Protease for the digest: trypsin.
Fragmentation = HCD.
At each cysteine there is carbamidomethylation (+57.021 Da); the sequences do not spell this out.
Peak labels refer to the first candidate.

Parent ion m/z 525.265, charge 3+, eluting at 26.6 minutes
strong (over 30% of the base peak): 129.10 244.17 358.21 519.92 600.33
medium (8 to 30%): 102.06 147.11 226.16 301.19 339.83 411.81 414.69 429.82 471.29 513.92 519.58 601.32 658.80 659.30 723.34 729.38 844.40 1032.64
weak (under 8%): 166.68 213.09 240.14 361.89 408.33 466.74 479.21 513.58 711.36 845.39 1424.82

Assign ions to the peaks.
* 147.11 = y1 +K
* 244.17 = y2 +P
* 301.19 = y3 +G
* 358.21 = y4 +G
* 471.29 = y5 +I
* 600.33 = y6 +E
* 729.38 = y7 +E
* 844.40 = y8 +D
* 723.34 = y13^2+
* 129.10 = b2^2+ +KK
* 845.39 = b7
* 226.16 = y2-H2O
* 711.36 = y7-H2O
* 414.69 = b7-NH3^2+
* 479.21 = b8-NH3^2+
* 519.58 = precursor-NH3^3+
* 102.06 = immonium E
* 519.92 = precursor-NH3^3+ M+1

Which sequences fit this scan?
KKKDDDDEEIGGPK (99%)

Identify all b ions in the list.
b2 and b7.